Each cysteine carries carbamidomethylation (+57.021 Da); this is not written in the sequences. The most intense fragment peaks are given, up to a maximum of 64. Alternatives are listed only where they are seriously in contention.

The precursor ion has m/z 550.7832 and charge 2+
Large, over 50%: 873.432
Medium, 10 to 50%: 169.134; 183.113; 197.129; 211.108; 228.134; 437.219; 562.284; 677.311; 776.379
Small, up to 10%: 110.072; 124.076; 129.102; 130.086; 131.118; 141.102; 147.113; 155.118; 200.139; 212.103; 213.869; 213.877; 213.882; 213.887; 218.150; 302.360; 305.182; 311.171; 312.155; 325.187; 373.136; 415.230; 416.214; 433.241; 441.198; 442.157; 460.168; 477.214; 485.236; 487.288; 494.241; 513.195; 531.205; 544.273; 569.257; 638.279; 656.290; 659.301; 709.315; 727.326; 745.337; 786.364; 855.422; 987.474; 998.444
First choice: INPVDEQSAK [near certain]
Explained intensity: 86% | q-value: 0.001
Annotated peaks: 129.10 [y1-H2O], 130.09 [y1-NH3], 147.11 [y1], 169.13 [internal PV-CO], 197.13 [internal PV], 200.14 [a2], 211.11 [b2-NH3], 212.10 [internal NP], 218.15 [y2], 228.13 [b2], 305.18 [y3], 311.17 [internal NPV], 312.16 [internal PVD], 325.19 [b3], 373.14 [internal DEQ], 415.23 [y4-H2O], 416.21 [y4-NH3], 433.24 [y4], 437.22 [y8(2+)], 441.20 [internal PVDE], 460.17 [internal DEQS], 485.24 [y9-H2O(2+)], 494.24 [y9(2+)], 544.27 [y5-H2O], 562.28 [y5], 569.26 [internal PVDEQ], 656.29 [internal PVDEQS], 659.30 [y6-H2O], 677.31 [y6], 776.38 [y7], 855.42 [y8-H2O], 873.43 [y8], 987.47 [y9]

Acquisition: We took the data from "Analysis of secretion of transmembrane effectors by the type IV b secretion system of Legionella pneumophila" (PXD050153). Sample origin: Legionella pneumophila. Enzyme used for proteolysis: trypsin. For these measurements the instrument was Q Exactive and fragmentation was done by HCD.